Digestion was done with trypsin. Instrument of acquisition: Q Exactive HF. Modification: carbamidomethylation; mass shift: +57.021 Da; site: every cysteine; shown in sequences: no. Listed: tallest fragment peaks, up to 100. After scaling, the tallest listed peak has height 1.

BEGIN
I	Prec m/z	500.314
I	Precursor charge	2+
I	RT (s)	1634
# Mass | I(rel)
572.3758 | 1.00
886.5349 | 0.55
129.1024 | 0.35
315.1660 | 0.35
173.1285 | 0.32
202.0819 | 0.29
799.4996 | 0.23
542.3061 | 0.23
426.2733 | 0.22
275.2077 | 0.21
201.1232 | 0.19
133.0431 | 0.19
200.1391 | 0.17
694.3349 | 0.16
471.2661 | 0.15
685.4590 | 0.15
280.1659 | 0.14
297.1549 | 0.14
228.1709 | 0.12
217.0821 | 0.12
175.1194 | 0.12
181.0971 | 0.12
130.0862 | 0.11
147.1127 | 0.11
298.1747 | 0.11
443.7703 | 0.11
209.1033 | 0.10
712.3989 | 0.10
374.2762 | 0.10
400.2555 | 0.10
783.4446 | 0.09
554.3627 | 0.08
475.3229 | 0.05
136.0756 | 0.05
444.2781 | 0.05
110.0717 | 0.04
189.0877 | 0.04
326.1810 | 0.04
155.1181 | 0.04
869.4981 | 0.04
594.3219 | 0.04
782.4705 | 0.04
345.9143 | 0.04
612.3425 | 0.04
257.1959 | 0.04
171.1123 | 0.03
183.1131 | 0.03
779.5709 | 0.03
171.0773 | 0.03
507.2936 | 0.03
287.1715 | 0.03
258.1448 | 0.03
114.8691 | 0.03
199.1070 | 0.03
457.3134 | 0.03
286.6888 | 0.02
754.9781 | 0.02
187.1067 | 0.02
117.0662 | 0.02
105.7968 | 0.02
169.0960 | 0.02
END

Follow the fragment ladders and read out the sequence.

Precursor (2+) at m/z 500.314: neutral mass 998.613 Da.

The y series is read from the C-terminus and starts from water plus a proton (19.018):
y1 147.1127: +128.0949 = K
y2 275.2077: +128.0950 = K
y3 374.2762: +99.0685 = V
y4 475.3229: +101.0467 = T
y5 572.3758: +97.0529 = P
y6 685.4590: +113.0832 = L/I
y7 799.4996: +114.0406 = N
y8 886.5349: +87.0353 = S
Subtract the last y ion from the whole peptide (MH+): 113.09 = L/I

b series read N-terminus first; origin at a proton (1.007):
b2 201.1232: +200.1159 = a gap, perhaps L/I + S, or T + V
b3 315.1660: +114.0428 = N

The matched peptide reads ISNLPTVKK and has a calculated mass of 998.612 Da. The ladders do not distinguish L from I.

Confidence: 0.99
Fragment ions:
147.1127	y1
275.2077	y2
374.2762	y3
475.3229	y4
572.3758	y5
286.6888	y5²⁺
685.4590	y6
799.4996	y7
400.2555	y7²⁺
886.5349	y8
443.7703	y8²⁺
201.1232	b2
315.1660	b3
129.1024	y1-H2O
130.0862	y1-NH3
257.1959	y2-H2O
457.3134	y4-H2O
554.3627	y5-H2O
782.4705	y7-NH3
183.1131	b2-H2O
297.1549	b3-H2O
507.2936	b5-H2O
173.1285	a2
287.1715	a3
171.1123	internal PT-CO
181.0971	internal PT-H2O
199.1070	internal PT
202.0819	internal SN
228.1709	internal VK
280.1659	internal PTV-H2O
298.1747	internal PTV
426.2733	internal PTVK